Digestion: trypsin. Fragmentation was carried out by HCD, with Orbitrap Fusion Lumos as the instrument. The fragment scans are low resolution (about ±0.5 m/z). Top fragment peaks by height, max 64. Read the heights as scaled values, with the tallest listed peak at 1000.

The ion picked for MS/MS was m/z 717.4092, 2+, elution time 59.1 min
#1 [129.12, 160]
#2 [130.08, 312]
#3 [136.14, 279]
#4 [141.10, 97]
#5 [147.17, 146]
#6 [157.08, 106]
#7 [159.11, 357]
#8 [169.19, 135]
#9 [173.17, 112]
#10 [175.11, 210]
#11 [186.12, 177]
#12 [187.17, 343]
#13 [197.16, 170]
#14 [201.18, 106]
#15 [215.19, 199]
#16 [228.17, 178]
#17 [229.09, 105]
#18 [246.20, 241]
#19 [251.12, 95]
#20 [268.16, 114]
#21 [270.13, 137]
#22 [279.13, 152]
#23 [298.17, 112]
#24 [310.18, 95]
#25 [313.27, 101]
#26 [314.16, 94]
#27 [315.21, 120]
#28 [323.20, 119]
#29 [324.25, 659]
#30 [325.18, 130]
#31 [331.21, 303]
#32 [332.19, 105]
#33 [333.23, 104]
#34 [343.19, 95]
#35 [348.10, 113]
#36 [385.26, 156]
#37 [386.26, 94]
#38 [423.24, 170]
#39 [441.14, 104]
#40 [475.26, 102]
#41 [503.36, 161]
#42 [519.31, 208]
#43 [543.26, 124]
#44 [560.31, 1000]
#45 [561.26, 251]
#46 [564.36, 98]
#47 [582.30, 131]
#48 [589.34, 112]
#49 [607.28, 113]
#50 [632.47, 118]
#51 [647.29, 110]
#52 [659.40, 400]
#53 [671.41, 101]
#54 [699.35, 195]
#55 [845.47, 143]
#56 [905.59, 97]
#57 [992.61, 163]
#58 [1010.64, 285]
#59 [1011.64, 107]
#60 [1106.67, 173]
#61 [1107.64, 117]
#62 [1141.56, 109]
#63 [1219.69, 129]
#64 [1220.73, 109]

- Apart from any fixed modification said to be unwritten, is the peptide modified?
  Yes. Reportable: carbamidomethylation on C6.

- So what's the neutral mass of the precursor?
  1432.804 Da. Working: subtract the proton mass 1.00728 from the m/z, then multiply by 2.

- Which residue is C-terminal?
  Residue: lysine (K).

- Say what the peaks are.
  - a2, 187.17
- y1-NH3, 130.08
- y3, 331.21
- y5, 519.31
- b2, 215.19
- y10, 1106.67
- b2-H2O, 197.16
- y9, 992.61
- y1-H2O, 129.12
- y1, 147.17
- y11, 1219.69
- y6, 632.47
- y10 iso1, 1107.64
- y11 iso1, 1220.73
- y2-NH3, 201.18
- b6-H2O, 671.41
- y3-H2O, 313.27
- y8, 905.59
- b3-H2O, 310.18

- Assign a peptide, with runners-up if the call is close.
  ITLNSC(+57.02)LITSLAK
Confidence: 99%
Alternative assignments: none

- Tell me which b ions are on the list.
  b2.

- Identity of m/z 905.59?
  m/z 905.59 corresponds to y8, i.e. the last 8 residues (CLITSLAK), charge 1+.